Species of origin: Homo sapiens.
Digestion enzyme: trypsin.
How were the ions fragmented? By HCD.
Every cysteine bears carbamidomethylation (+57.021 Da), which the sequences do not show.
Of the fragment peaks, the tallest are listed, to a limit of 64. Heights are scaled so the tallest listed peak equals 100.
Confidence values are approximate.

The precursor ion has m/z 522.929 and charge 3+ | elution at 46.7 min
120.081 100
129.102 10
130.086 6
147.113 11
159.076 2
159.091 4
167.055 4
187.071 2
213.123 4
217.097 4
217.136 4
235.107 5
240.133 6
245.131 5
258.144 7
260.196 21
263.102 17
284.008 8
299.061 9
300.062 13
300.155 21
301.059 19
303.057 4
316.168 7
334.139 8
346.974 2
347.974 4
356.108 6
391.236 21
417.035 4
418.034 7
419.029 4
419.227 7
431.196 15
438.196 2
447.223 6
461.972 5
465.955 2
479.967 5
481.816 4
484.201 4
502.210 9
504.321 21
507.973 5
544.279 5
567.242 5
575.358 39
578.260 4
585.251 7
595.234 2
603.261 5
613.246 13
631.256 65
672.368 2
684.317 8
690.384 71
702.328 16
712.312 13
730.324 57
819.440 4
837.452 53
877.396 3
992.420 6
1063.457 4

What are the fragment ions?
- y1 +K, 147.113
- y2 +L, 260.196
- y3 +M, 391.236
- y4 +L, 504.321
- y5 +A, 575.358
- y6 +D, 690.384
- y7 +F, 837.452
- y7++, 419.227
- b2 +(+42.01)-KE, 300.155
- b5 +TDD, 631.256
- b6 +V, 730.324
- b7 +F, 877.396
- b8 +D, 992.420
- b9 +A, 1063.457
- y1-H2O, 129.102
- y1-NH3, 130.086
- y6-H2O, 672.368
- y7-H2O, 819.440
- b5-H2O, 613.246
- b6-H2O, 712.312
- b12-NH3++, 702.328
- a5, 603.261
- internal-DA-CO, 159.076
- internal-DA, 187.071
- internal-LM-CO, 217.136
- internal-FD-CO, 235.107
- internal-LM, 245.131
- internal-FD, 263.102
- internal-ALM, 316.168
- internal-FDA, 334.139
- internal-DALM, 431.196
- internal-FDAL, 447.223
- imm(F), 120.081

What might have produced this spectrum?
(+42.01)-KETDDVFDALMLK
Conf.: secure
Not ruled out: none

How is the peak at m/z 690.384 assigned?
The signal at m/z 690.384 corresponds to y6, namely the last 6 residues (DALMLK), charge 1+.